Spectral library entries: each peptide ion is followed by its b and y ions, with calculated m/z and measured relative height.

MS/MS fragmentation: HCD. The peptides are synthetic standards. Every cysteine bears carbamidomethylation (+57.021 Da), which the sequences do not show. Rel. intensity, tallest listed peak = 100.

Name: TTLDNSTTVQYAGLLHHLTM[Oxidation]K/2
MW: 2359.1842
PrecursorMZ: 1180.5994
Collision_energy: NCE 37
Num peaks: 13
203.103 100 b2
294.148 45 y2
395.196 64 y3
431.214 48 b4
508.280 47 y4
545.257 24 b5
645.339 88 y5
782.398 63 y6
895.482 23 y7
1065.587 43 y9
1136.625 40 y10
1299.688 31 y11
1526.815 29 y13

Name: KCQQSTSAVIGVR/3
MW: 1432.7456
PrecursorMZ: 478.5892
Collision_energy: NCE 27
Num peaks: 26
175.119 8 y1
222.650 9 y4++
272.184 5 y5++
273.129 3 b4++
274.187 5 y2
289.133 2 b2
307.703 1 y6++
316.645 4 b5++
331.209 67 y3
367.169 1 b6++
410.685 2 b7++
417.191 3 b3
444.293 100 y4
446.203 6 b8++
495.737 5 b9++
543.361 49 y5
545.250 10 b4
552.279 1 b10++
614.398 28 y6
632.282 8 b5
701.430 39 y7
733.330 6 b6
820.362 8 b7
889.510 2 y9
891.399 33 b8
990.467 19 b9

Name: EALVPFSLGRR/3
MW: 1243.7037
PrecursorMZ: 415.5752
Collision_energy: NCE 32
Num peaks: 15
175.119 8 y1
201.087 3 b2
251.166 1 y4++
294.682 3 y5++
314.171 1 b3
368.217 9 y6++
388.242 1 y3
416.743 100 y7++
466.277 11 y8++
501.326 1 y4
522.819 6 y9++
558.338 2 y10++
588.358 4 y5
735.426 3 y6
832.479 2 y7

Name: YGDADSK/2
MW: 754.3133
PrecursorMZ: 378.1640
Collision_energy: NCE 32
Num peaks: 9
147.113 20 y1
221.092 9 b2
234.145 100 y2
336.119 10 b3
349.172 21 y3
407.156 1 b4
420.209 35 y4
535.236 20 y5
592.257 87 y6

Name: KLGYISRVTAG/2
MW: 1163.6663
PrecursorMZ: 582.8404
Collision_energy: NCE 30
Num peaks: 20
147.076 2 y2
242.186 13 b2
248.124 1 y3
299.208 3 b3
409.748 2 b7++
459.282 2 b8++
462.271 4 b4
503.294 2 y5
509.806 9 b9++
518.793 1 y10++
545.324 8 b10++
575.355 3 b5
590.326 17 y6
703.410 21 y7
818.488 1 b7
866.473 10 y8
917.557 2 b8
923.495 100 y9
1018.604 1 b9
1036.579 51 y10